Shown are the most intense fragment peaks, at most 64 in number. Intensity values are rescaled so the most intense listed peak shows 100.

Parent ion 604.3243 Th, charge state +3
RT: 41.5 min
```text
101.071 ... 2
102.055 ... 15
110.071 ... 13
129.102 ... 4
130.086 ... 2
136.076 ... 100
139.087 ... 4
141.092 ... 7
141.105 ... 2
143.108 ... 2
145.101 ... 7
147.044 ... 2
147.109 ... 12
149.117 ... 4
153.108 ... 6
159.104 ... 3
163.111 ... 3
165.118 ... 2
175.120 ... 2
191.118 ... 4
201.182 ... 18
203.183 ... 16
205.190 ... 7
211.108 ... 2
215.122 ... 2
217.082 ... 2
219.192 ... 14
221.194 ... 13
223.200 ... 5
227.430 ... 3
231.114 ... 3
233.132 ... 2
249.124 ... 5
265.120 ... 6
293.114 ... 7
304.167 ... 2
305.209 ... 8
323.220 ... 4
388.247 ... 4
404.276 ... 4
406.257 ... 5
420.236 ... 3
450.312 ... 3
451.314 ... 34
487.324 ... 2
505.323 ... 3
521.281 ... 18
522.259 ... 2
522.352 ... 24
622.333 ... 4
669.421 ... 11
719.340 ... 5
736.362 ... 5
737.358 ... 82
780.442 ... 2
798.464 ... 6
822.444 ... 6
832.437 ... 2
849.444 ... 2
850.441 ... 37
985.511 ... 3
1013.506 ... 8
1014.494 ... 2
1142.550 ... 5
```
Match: [+304.2054]-TDTDLYEFAK[+304.2054]
ID confidence: almost certain
Other possibilities: nothing close
Modified residues: an iTRAQ 8-plex tag on the N-terminus and an iTRAQ 8-plex tag on K10; Chemical formula: C68[13C]14H127N17[15N]2O26; Share of listed intensity explained: 64%; Cleavages seen: 9 of 9; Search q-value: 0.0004; Measured neutral mass: 1809.951 Da; Residues whose order the peaks leave open: none
Interpreted peaks:
```text
101.071 ... 2 (?)
102.055 ... 15 (immonium E)
110.071 ... 13 (?)
129.102 ... 4 (?)
130.086 ... 2 (?)
136.076 ... 100 (immonium Y)
139.087 ... 4 (?)
141.092 ... 7 (?)
141.105 ... 2 (?)
143.108 ... 2 (?)
145.101 ... 7 (?)
147.044 ... 2 (?)
147.109 ... 12 (?)
149.117 ... 4 (?)
153.108 ... 6 (?)
159.104 ... 3 (?)
163.111 ... 3 (?)
165.118 ... 2 (?)
175.120 ... 2 (?)
191.118 ... 4 (?)
201.182 ... 18 (?)
203.183 ... 16 (?)
205.190 ... 7 (?)
211.108 ... 2 (?)
215.122 ... 2 (?)
217.082 ... 2 (DT internal)
219.192 ... 14 (?)
221.194 ... 13 (?)
223.200 ... 5 (?)
227.430 ... 3 (?)
231.114 ... 3 (?)
233.132 ... 2 (?)
249.124 ... 5 (?)
265.120 ... 6 (?)
293.114 ... 7 (YE internal)
304.167 ... 2 (?)
305.209 ... 8 (intact tag)
323.220 ... 4 (?)
388.247 ... 4 (?)
404.276 ... 4 (?)
406.257 ... 5 (b1)
420.236 ... 3 (?)
450.312 ... 3 (?)
451.314 ... 34 (y1)
487.324 ... 2 (?)
505.323 ... 3 (y2-NH3)
521.281 ... 18 (b2)
522.259 ... 2 (?)
522.352 ... 24 (y2)
622.333 ... 4 (b3)
669.421 ... 11 (y3)
719.340 ... 5 (b4-H2O)
736.362 ... 5 (?)
737.358 ... 82 (b4)
780.442 ... 2 (?)
798.464 ... 6 (y4)
822.444 ... 6 (a5)
832.437 ... 2 (b5-H2O)
849.444 ... 2 (?)
850.441 ... 37 (b5)
985.511 ... 3 (a6)
1013.506 ... 8 (b6)
1014.494 ... 2 (?)
1142.550 ... 5 (b7)
```

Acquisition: Sample species: Capra hircus. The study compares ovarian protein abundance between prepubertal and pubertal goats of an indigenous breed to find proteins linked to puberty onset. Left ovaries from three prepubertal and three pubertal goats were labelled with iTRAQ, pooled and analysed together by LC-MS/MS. Experimental condition: strain: Anhui white goat; material: ovary; itraq mix: prepubertal and pubertal ovaries. Proteolysis was carried out with trypsin. Spectrometer: Q Exactive HF.